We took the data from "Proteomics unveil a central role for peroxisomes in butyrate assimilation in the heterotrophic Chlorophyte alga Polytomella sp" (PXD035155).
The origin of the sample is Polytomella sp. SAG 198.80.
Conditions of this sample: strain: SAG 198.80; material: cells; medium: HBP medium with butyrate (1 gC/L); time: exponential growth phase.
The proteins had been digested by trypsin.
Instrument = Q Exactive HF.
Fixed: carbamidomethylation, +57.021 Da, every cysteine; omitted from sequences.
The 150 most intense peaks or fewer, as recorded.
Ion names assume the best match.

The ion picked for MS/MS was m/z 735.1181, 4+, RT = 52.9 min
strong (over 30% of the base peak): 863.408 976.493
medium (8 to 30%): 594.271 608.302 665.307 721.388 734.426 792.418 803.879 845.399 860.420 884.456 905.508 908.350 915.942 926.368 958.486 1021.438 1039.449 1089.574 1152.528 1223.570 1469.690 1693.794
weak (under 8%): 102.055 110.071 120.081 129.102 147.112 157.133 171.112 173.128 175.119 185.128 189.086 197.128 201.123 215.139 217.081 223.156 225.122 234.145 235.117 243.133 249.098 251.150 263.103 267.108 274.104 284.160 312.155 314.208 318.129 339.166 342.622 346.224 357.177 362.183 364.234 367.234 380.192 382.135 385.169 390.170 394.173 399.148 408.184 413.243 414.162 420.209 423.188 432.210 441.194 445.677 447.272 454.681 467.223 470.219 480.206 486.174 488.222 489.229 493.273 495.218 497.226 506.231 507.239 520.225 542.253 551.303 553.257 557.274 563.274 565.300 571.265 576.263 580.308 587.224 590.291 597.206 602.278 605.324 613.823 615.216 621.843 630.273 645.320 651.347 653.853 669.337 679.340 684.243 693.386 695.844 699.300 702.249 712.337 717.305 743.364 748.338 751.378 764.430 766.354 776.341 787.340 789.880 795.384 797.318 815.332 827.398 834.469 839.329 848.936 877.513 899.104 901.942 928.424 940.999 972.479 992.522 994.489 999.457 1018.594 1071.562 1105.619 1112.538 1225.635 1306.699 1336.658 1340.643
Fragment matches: 147.112 -> y1 | 234.145 -> y2 | 420.209 -> y4 | 507.239 -> y5 | 594.271 -> y6 | 665.307 -> y7 | 766.354 -> y8 | 863.408 -> y9 | 432.210 -> y9^2 | 976.493 -> y10 | 1089.574 -> y11 | 613.823 -> y12^2 | 848.936 -> y16^2 | 884.456 -> y17^2 | 940.999 -> y18^2 | 899.104 -> y25^3 | 243.133 -> b2 | 129.102 -> y1-H2O | 576.263 -> y6-H2O | 748.338 -> y8-H2O | 845.399 -> y9-H2O | 958.486 -> y10-H2O | 1071.562 -> y11-H2O | 669.337 -> y13-H2O^2 | 225.122 -> b2-H2O | 312.155 -> b3-H2O | 441.194 -> b4-H2O | 839.329 -> b7-H2O | 926.368 -> b8-H2O | 1039.449 -> b9-H2O | 520.225 -> b9-H2O^2 | 1152.528 -> b10-H2O | 1223.570 -> b11-H2O | 1336.658 -> b12-H2O | 1693.794 -> b15-H2O | 915.942 -> b16-H2O^2 | 972.479 -> b17-H2O^2 | 102.055 -> a1 | 215.139 -> a2 | 157.133 -> internal LA-CO | 173.128 -> internal LS-CO | 185.128 -> internal LA | 189.086 -> internal SE-CO | 201.123 -> internal LS | 217.081 -> internal SE | 223.156 -> internal HL-CO | 249.098 -> internal EH-H2O | 251.150 -> internal HL | 267.108 -> internal EH | 274.104 -> internal SGE | 314.208 -> internal SIL | 318.129 -> internal SET | 357.177 -> internal PTAS | 362.183 -> internal EHL-H2O | 364.234 -> internal HLI | 380.192 -> internal EHL | 382.135 -> internal DEH | 486.174 -> internal TCHS | 493.273 -> internal EHLI | 495.218 -> internal LDEH | 110.071 -> immonium H
What it could be:
1. ELSETCHSILALLDEHLIPTASSGESK (prob. 99%)
Molecular formula: C125H205N33O46S
Error: -0.1 ppm
Share of listed intensity explained: 58%
Bond coverage: 15 of 26
Precursor neutral mass: 2936.443 Da
Order not fixed by the main ion series: E1-L2, S3-I9, L12-E15, G24-E25